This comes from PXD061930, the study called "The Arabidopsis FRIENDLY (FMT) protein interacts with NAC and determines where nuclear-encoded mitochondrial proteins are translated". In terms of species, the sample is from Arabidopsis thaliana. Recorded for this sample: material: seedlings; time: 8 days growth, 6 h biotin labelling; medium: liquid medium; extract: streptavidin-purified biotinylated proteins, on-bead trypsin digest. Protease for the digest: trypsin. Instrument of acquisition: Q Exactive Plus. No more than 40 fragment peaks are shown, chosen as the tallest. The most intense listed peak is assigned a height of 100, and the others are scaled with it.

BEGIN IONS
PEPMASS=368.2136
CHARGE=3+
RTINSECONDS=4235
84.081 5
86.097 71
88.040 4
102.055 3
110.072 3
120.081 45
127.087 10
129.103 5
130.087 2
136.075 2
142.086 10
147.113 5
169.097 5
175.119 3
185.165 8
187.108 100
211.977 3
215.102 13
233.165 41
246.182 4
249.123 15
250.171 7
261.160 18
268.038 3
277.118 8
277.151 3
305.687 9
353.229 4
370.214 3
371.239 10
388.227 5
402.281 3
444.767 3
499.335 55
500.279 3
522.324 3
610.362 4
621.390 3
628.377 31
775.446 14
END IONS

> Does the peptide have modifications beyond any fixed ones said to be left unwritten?
Negative.

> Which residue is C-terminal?
Lysine (K)

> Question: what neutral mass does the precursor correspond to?
Mass (neutral) 1101.619 Da, computed as (m/z − 1.00728) × 3.

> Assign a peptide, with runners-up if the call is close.
DVLFEPVRK (0.99)

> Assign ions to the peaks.
84.08 → Imm-K-NH3
86.10 → Imm-L/I
88.04 → a1
102.06 → Imm-E
120.08 → Imm-F
129.10 → y1-H2O
130.09 → y1-NH3
147.11 → y1
187.11 → a2
215.10 → b2
233.17 → int LF-CO
249.12 → int FE-CO
250.17 → y4++
261.16 → int LF
277.12 → int FE
305.69 → y5-H2O++
353.23 → int PVR
388.23 → y6++
402.28 → y3
444.77 → y7++
499.34 → y4
610.36 → y5-H2O
628.38 → y5
775.45 → y6

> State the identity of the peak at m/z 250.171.
You are looking at y4++ at m/z 250.171, which corresponds to the last 4 residues (PVRK), charge 2+.

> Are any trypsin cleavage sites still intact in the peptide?
Missed after R8; count 1.